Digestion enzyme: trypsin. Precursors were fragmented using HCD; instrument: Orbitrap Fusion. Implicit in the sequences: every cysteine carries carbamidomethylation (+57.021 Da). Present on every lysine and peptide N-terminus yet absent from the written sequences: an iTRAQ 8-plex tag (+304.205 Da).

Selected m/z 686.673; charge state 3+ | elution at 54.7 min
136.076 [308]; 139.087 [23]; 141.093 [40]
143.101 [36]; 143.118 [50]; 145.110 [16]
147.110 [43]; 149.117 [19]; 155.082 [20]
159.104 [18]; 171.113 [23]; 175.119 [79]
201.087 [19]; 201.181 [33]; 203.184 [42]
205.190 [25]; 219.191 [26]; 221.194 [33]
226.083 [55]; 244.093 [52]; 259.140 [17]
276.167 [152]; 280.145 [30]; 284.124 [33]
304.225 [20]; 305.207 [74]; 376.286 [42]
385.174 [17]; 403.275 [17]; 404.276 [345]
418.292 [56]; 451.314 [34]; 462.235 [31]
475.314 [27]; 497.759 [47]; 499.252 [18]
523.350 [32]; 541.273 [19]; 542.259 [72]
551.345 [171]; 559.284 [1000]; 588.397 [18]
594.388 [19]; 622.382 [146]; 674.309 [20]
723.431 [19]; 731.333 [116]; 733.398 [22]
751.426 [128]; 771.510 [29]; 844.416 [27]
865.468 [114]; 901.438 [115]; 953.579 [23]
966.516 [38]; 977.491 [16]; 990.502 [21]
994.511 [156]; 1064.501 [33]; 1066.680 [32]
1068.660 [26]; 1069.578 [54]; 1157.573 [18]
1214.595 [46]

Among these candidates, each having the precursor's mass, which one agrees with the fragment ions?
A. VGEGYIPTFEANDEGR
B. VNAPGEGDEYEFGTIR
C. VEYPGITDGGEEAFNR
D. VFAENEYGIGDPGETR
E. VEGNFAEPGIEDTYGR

VFAENEYGIGDPGETR, listed as D.

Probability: 99%
Assigned peaks: y1 +R 175.119 | y2 +T 276.167 | y4 +GE 462.235 | y5 +P 559.284 | y5(2+) 280.145 | y6 +D 674.309 | y7 +G 731.333 | y8 +I 844.416 | y9 +G 901.438 | y10 +Y 1064.501 | b1 +V 404.276 | b2 +F 551.345 | b3 +A 622.382 | b4 +E 751.426 | b5 +N 865.468 | b6 +E 994.511 | b7 +Y 1157.573 | b8 +G 1214.595 | y2-NH3 259.140 | y5-H2O 541.273 | y5-NH3 542.259 | b6-NH3 977.491 | a1 376.286 | a2 523.350 | a3 594.388 | a4 723.431 | a6 966.516 | GI-CO internal 143.118 | PG internal 155.082 | GI internal 171.113 | AE internal 201.087 | EN-H2O internal 226.083 | EN internal 244.093 | PGE internal 284.124 | PGET internal 385.174 | immonium Y 136.076